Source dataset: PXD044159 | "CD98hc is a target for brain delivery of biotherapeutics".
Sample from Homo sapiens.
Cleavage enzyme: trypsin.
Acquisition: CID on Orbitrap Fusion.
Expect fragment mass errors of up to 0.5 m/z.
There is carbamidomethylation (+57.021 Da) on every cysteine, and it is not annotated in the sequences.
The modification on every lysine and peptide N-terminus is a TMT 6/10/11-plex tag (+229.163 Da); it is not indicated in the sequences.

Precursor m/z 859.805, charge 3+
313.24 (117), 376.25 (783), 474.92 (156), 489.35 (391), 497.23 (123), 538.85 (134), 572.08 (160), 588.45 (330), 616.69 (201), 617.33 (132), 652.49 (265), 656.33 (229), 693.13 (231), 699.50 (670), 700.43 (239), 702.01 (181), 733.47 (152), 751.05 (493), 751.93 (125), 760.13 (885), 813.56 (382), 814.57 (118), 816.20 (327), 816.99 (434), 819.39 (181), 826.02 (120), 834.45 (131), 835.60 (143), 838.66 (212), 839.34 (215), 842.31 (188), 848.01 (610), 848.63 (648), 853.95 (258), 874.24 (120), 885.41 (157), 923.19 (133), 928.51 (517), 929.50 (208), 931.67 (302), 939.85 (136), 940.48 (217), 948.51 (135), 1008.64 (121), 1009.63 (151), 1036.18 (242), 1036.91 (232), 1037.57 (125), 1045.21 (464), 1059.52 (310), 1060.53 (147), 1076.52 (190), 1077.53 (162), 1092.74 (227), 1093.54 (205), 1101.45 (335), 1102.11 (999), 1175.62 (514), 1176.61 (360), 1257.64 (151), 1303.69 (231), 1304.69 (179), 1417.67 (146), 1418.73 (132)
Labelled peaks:
* 376.25 = y1
* 489.35 = y2
* 699.50 = y4
* 813.56 = y5
* 928.51 = y6
* 1059.52 = y7
* 702.01 = y11^2
* 656.33 = b4
* 819.39 = b5
* 948.51 = b6
* 474.92 = b6^2
* 1076.52 = b7
* 1175.62 = b8
* 588.45 = b8^2
* 616.69 = b9^2
* 1303.69 = b10
* 652.49 = b10^2
* 1417.67 = b11
* 760.13 = b12^2
* 939.85 = b15^2
* 1045.21 = b17^2
* 1101.45 = b18^2
* 1257.64 = y9-NH3
* 1036.18 = b17-H2O^2
* 1092.74 = b18-H2O^2
* 751.05 = b12-H2O^2 or y12^2
* 853.95 = precursor-H2O^3
* 700.43 = y4 iso1
* 814.57 = y5 iso1
* 929.50 = y6 iso1
* 1060.53 = y7 iso1
* 1077.53 = b7 iso1
* 1176.61 = b8 iso1
* 1304.69 = b10 iso1
* 1418.73 = b11 iso1
Best match: AIEIYEQVGANTMDNPLLK [99%]
PTMs: only the fixed ones
Chemical formula: C109[13C]8H191N25[15N]2O35S
Calculated monoisotopic mass: 2576.3926 Da
Share of listed intensity explained: 60%
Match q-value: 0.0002
From protein: Beta-soluble NSF attachment protein (NAPB, Q9H115)
Protein positions: 181-199
Residues whose order the peaks leave open: A1-I4, P16-L17